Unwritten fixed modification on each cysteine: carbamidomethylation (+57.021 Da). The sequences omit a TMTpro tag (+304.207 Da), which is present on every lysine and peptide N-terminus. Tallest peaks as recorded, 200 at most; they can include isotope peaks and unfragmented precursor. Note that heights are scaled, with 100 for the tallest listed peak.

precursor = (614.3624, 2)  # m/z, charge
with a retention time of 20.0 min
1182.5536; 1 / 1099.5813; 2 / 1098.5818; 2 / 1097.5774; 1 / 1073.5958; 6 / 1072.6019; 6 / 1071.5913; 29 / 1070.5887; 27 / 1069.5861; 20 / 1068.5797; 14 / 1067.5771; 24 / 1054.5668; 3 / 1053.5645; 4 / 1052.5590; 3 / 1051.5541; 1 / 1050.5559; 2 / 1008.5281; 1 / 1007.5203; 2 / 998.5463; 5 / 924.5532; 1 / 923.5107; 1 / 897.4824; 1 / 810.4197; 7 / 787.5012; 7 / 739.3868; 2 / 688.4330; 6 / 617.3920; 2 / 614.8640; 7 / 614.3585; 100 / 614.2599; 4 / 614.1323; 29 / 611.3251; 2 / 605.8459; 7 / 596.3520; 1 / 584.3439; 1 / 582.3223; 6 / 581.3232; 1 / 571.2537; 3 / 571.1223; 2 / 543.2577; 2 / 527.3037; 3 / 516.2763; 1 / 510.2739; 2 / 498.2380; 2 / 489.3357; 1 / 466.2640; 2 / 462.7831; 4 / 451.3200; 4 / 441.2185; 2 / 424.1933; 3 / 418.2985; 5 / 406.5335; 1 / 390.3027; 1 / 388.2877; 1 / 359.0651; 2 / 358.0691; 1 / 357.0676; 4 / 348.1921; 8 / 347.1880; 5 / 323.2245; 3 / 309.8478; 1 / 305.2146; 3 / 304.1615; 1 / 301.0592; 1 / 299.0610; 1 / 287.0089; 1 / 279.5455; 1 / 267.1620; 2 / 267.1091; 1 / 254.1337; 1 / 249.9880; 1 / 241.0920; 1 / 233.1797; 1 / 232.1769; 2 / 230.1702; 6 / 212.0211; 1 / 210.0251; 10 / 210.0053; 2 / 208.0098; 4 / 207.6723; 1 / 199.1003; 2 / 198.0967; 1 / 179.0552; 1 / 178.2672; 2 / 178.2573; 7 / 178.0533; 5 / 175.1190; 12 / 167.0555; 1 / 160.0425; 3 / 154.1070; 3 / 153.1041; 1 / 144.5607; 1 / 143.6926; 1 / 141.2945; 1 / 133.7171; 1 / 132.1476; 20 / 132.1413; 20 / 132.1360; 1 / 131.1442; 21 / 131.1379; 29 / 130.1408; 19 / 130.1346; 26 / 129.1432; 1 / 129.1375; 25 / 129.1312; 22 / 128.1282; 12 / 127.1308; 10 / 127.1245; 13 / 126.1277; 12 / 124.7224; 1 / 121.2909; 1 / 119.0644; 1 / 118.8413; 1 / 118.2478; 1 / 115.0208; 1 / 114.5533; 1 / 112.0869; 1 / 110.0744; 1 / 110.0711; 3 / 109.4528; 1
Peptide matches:
1) LAQAVHER	firm
Intensity explained: 57% | Bond coverage: 7 of 7 | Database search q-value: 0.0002 | Species: Mus musculus | Residues the ladder does not order: none
Marked peaks: immonium H (110.0711); immonium R-NH3 (112.0869); reporter (126.1277); reporter (127.1245); reporter (127.1308); reporter (128.1282); reporter (129.1312); reporter (129.1375); reporter (129.1432); reporter (130.1346); reporter (130.1408); reporter (131.1379); reporter (131.1442); reporter (132.1360); reporter (132.1413); reporter (132.1476); y(1) (175.1190); y(2) (304.1615); whole tag (305.2146); a(1) (390.3027); b(1) (418.2985); y(3)-NH3 (424.1933); y(3) (441.2185); b(6)++ (462.7831); b(2) (489.3357); b(7)++ (527.3037); precursor-NH3++ (605.8459); y(5) (611.3251); precursor++ (614.3585); precursor++ M+1 (614.8640); b(3) (617.3920); b(4) (688.4330); y(6) (739.3868); b(5) (787.5012); y(7) (810.4197); b(6) (924.5532)

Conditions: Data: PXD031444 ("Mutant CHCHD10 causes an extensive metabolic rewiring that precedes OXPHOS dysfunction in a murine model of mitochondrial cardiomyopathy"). The sample is from Mus musculus. Recorded for this sample: material: heart. Enzyme used for proteolysis: trypsin. Instrument used: Orbitrap Fusion Lumos. Fragmentation used: HCD.